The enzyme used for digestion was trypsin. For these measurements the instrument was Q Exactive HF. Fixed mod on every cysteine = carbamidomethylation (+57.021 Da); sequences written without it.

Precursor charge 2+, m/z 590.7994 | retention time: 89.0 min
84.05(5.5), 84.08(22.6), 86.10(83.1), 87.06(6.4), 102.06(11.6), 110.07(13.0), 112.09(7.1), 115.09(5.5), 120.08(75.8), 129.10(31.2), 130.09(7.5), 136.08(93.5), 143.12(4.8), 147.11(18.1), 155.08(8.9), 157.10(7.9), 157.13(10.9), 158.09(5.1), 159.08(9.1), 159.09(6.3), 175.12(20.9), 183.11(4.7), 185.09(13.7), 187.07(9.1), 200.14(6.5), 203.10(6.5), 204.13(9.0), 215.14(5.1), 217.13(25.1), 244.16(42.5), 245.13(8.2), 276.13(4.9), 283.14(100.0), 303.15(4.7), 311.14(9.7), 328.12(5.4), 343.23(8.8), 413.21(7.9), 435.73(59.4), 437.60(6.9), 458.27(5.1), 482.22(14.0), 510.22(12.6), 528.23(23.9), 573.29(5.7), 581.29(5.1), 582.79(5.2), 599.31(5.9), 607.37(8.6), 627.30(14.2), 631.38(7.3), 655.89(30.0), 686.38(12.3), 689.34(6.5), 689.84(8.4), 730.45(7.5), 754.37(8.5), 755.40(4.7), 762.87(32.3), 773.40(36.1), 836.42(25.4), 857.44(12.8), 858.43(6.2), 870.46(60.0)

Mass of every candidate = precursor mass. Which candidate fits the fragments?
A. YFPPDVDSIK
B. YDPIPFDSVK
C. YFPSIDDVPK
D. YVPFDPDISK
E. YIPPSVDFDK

Result: C, YFPSIDDVPK. Matched b and y ions per candidate: 5 for A, 1 for B, 10 for C, 1 for D and 1 for E.

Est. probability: 99%
Peak assignments: a2 (283.14), Y immonium (136.08), L/I immonium (86.10), F immonium (120.08), y8 (870.46), y8++ (435.73), y2 (244.16), y7 (773.40), y1-H2O (129.10), internal-FP-CO (217.13), internal-PSIDD (528.23), K-NH3 immonium (84.08), y1 (147.11), internal-PSIDDV (627.30), internal-PS (185.09), y6 (686.38), b2 (311.14), y3 (343.23), internal-FP (245.13), internal-PSID (413.21), internal-PS-CO (157.10), y1-NH3 (130.09), y5 (573.29), y4 (458.27), y7-H2O (755.40)